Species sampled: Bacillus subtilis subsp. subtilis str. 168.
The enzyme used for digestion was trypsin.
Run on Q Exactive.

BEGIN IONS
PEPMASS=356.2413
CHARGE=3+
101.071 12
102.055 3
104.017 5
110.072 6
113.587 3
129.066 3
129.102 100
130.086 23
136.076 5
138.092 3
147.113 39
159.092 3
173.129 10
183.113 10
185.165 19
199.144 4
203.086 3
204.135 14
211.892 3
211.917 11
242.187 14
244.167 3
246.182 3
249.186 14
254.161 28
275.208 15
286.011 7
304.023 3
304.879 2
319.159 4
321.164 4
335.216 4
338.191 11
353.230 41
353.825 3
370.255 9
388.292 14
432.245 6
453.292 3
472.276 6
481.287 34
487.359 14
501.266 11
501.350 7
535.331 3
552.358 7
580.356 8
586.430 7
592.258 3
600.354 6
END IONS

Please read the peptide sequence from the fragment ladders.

A neutral mass of 1065.702 Da follows from the precursor at m/z 356.2413 with charge 3+.

y ladder as read from the C-terminus, with water plus a proton (19.018) as the base:
y1 147.113: +128.095 = K
y2 275.208: +128.095 = K
y3 388.292: +113.084 = L/I
y4 487.359: +99.067 = V
y5 586.430: +99.071 = V
MH+ - last y ion: 480.28 = an unassigned stretch

b ladder as read from the N-terminus, with a proton (1.007) as the base:
b2 254.161: +253.154 = a gap that fits P + R (order open)
b3 353.230: +99.069 = V
b4 481.287: +128.057 = Q
b5 580.356: +99.069 = V

Together the steps give (253.154 Da)VQVVLKK, with each open stretch written as its mass. L stands for leucine or isoleucine, which have the same mass.

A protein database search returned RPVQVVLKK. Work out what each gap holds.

- RP: calculated 253.154, observed 253.154
The peptide's calculated mass is 1065.702 Da.

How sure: 99%
Labelled peaks: 129.102 y(1)-H2O | 353.230 b(3) | 147.113 y(1) | 481.287 b(4) | 254.161 b(2) | 130.086 y(1)-NH3 | 275.208 y(2) | 388.292 y(3) | 487.359 y(4) | 101.071 Q immonium | 580.356 b(5) | 586.430 y(5) | 552.358 a(5) | 335.216 b(3)-H2O | 453.292 a(4)